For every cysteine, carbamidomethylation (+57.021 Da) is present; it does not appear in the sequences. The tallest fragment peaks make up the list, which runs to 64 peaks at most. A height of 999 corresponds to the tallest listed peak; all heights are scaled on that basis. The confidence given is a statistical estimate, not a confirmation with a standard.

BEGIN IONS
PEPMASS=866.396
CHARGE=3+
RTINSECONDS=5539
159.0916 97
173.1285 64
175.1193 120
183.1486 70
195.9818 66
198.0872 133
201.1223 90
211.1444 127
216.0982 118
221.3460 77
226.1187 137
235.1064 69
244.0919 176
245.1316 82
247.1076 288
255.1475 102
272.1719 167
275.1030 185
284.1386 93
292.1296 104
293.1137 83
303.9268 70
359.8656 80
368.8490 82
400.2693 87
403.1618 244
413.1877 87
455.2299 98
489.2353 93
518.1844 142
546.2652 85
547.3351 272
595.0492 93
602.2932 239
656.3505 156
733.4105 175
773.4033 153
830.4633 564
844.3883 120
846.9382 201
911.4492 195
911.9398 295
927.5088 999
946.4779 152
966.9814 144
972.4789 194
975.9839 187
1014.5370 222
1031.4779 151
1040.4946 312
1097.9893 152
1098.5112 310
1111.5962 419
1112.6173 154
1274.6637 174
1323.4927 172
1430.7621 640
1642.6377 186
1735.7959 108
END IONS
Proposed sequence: [Gln->pyro-Glu]-QYQDEEEFDRYPSPPWFKPR
Estimated confidence: very strong, 99%
Not ruled out: none close
Elemental formula: C121H161N29O36
Monoisotopic mass: 2596.1659 Da
Bonds covered: 18 of 19
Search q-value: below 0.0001
Neutral mass: 2596.166 Da
Labelled peaks: 175.1193 (y1); 272.1719 (y2); 400.2693 (y3); 547.3351 (y4); 733.4105 (y5); 830.4633 (y6); 927.5088 (y7); 1014.5370 (y8); 1111.5962 (y9); 1274.6637 (y10); 1430.7621 (y11); 773.4033 (y12^2); 846.9382 (y13^2); 911.4492 (y14^2); 975.9839 (y15^2); 1040.4946 (y16^2); 275.1030 (b2); 403.1618 (b3); 518.1844 (b4); 1323.4927 (b10); 255.1475 (y2-NH3); 966.9814 (y15-H2O^2); 1031.4779 (y16-H2O^2); 247.1076 (a2); 216.0982 (internal QD-CO); 244.0919 (internal QD); 284.1386 (internal PW); 292.1296 (internal YQ); 656.3505 (internal PPWFK); 159.0916 (imm W)

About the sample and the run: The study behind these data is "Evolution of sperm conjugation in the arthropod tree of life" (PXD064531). Sample conditions: organism: Cuerna striata; material: spermatostyles (pooled from several males); extract: SDS-PAGE gel slice, in-gel tryptic digest; fraction: gel slice 2. Protease for the digest: trypsin. Spectra were acquired on Orbitrap Fusion Lumos.